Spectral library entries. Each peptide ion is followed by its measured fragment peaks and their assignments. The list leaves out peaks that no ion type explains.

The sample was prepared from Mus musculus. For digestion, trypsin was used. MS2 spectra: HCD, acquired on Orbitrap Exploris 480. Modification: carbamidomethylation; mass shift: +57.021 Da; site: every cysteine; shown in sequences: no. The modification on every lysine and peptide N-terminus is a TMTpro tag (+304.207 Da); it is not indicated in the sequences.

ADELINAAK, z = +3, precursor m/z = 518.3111
102.055 4 imm E
158.092 12 internal NA-CO
186.087 7 internal NA
228.134 6 internal IN
257.124 2 internal NAA
305.214 7 tag ion
376.251 7 b(1)
451.320 44 y(1)
491.278 26 b(2)
522.357 41 y(2)
592.326 13 a(3)
593.394 14 y(3)
620.321 100 b(3)
690.411 5 y(4)-NH3
705.410 17 a(4)
707.437 15 y(4)
715.394 5 b(4)-H2O
733.405 85 b(4)
818.494 2 a(5)
846.489 9 b(5)
ID confidence: near certain, 99%